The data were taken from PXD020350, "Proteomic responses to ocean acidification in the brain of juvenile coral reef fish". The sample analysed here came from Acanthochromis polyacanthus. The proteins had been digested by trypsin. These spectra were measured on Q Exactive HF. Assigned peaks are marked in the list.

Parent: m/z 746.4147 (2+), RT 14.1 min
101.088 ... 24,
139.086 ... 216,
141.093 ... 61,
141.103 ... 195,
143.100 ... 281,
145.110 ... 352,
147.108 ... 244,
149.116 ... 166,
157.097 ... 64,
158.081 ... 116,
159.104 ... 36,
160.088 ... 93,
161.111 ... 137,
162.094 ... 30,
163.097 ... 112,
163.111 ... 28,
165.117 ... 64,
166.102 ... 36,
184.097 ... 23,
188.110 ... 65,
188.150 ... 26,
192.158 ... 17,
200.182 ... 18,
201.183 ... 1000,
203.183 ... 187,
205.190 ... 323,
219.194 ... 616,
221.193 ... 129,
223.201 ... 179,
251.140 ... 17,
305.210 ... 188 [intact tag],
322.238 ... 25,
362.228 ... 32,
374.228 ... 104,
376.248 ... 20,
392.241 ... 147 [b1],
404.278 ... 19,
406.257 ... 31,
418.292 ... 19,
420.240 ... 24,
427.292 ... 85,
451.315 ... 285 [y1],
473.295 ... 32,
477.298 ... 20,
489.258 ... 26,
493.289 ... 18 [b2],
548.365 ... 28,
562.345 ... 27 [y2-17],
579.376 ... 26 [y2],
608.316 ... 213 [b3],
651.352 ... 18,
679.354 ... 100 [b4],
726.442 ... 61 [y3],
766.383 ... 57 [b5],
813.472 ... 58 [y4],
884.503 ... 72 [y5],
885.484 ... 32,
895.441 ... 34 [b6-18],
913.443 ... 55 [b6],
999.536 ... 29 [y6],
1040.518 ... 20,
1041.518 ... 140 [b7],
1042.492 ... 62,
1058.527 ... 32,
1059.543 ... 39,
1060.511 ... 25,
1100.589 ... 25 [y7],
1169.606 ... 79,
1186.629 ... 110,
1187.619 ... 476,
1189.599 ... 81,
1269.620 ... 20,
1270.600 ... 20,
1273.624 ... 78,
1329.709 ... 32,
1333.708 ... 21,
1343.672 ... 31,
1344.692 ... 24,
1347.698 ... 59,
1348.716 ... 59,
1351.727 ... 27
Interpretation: (itraq8)-STDASFQK(itraq8)
Confidence: firm, 99%
Elemental formula: C51[13C]14H106N16[15N]2O21; Calculated monoisotopic mass: 1490.8190 Da; Precursor error: -2.8 ppm; Intensity explained: 19%; Bonds covered: 7 of 7; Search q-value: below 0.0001; From protein: Secretory carrier-associated membrane protein (A0A3Q1H4D8); Residues: 300-307; Taxon: Acanthochromis polyacanthus; Neutral mass: 1490.815 Da; Stretches of unproven order: none